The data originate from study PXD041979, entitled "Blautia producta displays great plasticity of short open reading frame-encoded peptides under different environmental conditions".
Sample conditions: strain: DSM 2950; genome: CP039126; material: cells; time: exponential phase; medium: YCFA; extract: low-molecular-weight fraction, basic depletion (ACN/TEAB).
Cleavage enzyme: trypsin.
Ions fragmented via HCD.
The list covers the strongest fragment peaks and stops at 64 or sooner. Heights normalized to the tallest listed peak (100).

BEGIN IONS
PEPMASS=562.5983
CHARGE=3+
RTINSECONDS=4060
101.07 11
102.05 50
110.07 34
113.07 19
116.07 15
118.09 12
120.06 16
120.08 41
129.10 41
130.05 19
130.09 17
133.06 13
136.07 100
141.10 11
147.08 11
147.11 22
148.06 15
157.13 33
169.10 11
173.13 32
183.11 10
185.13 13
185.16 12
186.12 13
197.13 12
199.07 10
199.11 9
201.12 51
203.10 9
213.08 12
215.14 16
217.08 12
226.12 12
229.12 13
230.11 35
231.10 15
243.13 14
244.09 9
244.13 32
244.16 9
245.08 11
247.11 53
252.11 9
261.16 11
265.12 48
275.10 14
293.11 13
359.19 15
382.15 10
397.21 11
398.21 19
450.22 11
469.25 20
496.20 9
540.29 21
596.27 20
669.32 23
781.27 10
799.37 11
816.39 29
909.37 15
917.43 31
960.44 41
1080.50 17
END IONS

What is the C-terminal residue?
Lysine (K).

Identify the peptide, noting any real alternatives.
EYAIEYTFEAAHNK (confidence 0.99)

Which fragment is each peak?
102.05 -> a1; 110.07 -> immonium H; 120.08 -> immonium F; 129.10 -> y1-H2O; 130.09 -> y1-NH3; 136.07 -> immonium Y; 147.11 -> y1; 157.13 -> internal AI-CO; 185.13 -> internal AI; 215.14 -> internal IE-CO; 243.13 -> internal IE; 244.13 -> y2-NH3; 252.11 -> internal HN; 261.16 -> y2; 265.12 -> a2; 275.10 -> b2-H2O; 293.11 -> b2; 398.21 -> y3; 450.22 -> y8-H2O^2+; 469.25 -> y4; 540.29 -> y5; 596.27 -> y10-H2O^2+; 669.32 -> y6; 799.37 -> y7-NH3; 816.39 -> y7; 917.43 -> y8; 1080.50 -> y9

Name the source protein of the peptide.
Uncharacterized protein (GXM18_17935, A0ABX6JEP0), residues 9 to 22.